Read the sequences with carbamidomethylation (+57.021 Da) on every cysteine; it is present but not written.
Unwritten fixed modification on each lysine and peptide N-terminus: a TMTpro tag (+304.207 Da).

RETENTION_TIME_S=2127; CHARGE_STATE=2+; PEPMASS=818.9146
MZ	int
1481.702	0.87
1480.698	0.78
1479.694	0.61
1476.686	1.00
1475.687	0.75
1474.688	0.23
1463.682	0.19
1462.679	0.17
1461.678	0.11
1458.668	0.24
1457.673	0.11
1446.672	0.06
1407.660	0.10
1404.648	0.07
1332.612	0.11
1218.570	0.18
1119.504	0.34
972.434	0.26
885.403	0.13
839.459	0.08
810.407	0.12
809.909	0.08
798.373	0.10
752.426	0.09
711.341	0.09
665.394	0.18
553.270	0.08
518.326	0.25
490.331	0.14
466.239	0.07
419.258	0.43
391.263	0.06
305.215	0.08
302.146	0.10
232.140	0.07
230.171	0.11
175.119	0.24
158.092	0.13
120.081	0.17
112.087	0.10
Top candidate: NVFSSSGTSFSGR
Certainty: confident
PTMs: only the fixed ones; Chemical formula: C64[13C]7H110N18[15N]2O24; Calculated monoisotopic mass: 1635.8177 Da; Bond coverage: 10 of 12; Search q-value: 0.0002; Protein: Nuclear pore complex protein Nup153 (NUP153, P49790); Residues: 1453-1465; Protein's organism: Homo sapiens; Measured neutral mass: 1635.815 Da; Order not shown by the fragments: G7-T8, F10-S11
Peak annotations: 175.119 y(1)+, 232.140 y(2)+, 466.239 y(4)+, 553.270 y(5)+, 711.341 y(7)+, 798.373 y(8)+, 885.403 y(9)+, 972.434 y(10)+, 1119.504 y(11)+, 1218.570 y(12)+, 419.258 b(1)+, 518.326 b(2)+, 665.394 b(3)+, 752.426 b(4)+, 839.459 b(5)+, 158.092 y(1)-NH3+, 302.146 y(3)-NH3+, 391.263 a(1)+, 490.331 a(2)+, 809.909 precursor-H2O++, 810.407 precursor-NH3++, 112.087 immonium R-NH3, 120.081 immonium F, 305.215 tag ion

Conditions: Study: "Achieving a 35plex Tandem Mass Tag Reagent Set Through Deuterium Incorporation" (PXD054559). Sampled organism(s): Homo sapiens. The sample: material: cells. Protease for the digest: trypsin. Ion dissociation was performed by HCD.